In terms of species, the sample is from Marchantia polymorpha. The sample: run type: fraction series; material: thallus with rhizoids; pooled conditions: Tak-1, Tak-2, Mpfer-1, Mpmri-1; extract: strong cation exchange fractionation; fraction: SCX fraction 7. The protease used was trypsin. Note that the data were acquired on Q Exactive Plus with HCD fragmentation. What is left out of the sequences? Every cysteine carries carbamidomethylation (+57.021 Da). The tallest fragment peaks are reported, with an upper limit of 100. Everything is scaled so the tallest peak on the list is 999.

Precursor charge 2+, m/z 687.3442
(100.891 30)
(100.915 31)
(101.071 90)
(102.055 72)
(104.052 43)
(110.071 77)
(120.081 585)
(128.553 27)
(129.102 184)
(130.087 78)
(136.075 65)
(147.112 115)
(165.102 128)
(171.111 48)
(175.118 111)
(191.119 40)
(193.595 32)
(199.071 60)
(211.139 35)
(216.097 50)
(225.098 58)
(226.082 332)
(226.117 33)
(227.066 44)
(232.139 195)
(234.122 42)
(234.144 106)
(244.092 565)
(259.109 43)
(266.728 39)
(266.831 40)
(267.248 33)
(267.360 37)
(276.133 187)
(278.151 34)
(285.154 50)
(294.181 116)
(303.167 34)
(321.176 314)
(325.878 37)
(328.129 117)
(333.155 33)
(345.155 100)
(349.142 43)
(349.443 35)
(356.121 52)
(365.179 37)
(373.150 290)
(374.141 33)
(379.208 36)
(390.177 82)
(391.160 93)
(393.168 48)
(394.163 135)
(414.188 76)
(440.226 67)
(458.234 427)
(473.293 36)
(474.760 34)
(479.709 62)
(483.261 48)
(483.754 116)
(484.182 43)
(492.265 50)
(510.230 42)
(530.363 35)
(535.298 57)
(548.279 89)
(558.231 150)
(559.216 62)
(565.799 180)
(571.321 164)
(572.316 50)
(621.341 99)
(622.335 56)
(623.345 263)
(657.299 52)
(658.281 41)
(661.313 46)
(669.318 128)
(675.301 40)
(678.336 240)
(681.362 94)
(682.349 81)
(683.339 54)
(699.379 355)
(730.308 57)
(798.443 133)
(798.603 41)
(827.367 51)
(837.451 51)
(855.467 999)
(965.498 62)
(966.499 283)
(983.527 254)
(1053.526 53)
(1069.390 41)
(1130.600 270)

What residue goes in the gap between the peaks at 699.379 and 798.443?
It works out to 99.064, which fits valine (V) (residue mass 99.068).

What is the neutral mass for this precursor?
Neutral mass: 1372.674 Da; formula: (m/z − 1.00728) × 2.

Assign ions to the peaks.
y1 +K 147.11
y2 +S 234.14
y3 +S 321.18
y4 +H 458.23
y5 +I 571.32
y6 +Q 699.38
y7 +V 798.44
y8 +G 855.47
y9 +Q 983.53
y9++ 492.27
y10 +F 1130.60
y10++ 565.80
b2 +EN 244.09
b3 +F 391.16
b6 +QGV 675.30
y1-H2O 129.10
y1-NH3 130.09
y3-H2O 303.17
y4-H2O 440.23
y6-H2O 681.36
y6-NH3 682.35
y8-H2O 837.45
y9-NH3 966.50
y9-H2O++ 483.26
y9-NH3++ 483.75
b2-H2O 226.08
b2-NH3 227.07
b3-H2O 373.15
b5-H2O 558.23
b5-NH3 559.22
b6-H2O 657.30
b6-NH3 658.28
a1 102.06
a2 216.10
precursor-H2O++ 678.34
internal-HS 225.10
internal-FQ 276.13
internal-QGV 285.15
internal-FQG 333.16
internal-QIH 379.21
internal-NFQ 390.18
immonium Q 101.07
immonium H 110.07
immonium F 120.08

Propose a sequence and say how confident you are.
ENFQGVQIHSSK - high, 99%

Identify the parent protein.
Flavin-containing monooxygenase (MARPO_0122s0026, A0A2R6W9R8), residues 316 to 327.